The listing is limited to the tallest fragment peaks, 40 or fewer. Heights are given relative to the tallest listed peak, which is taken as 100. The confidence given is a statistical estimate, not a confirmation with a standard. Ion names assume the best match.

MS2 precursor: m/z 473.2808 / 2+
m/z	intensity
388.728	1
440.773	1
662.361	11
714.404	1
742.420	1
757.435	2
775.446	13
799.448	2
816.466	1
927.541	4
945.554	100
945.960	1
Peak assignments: 662.361 y7, 742.420 b8, 757.435 y8-H2O, 775.446 y8, 799.448 b9, 945.554 p
Best candidate: GLLGRTGSGK
Est. probability: 90%
Modifications: none
Calculated mass: 944.5403 Da
Intensity explained: 93%
Bonds covered: 4 of 9
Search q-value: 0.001
From protein: Cystic fibrosis transmembrane conductance regulator (CFTR, P13569)
Location: 1241-1250
Species: Homo sapiens
Precursor neutral mass: 944.547 Da
Residues whose order the peaks leave open: G1-L2, G4-S8

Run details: The material is from Homo sapiens. Sample conditions: material: pancreatic islets; clinical group: non-diabetic donor; treatment: none (untreated); extract: HLA class I-bound peptides (W6/32 immunoprecipitation). The peptides were analyzed without enzymatic digestion. Instrument used: timsTOF SCP.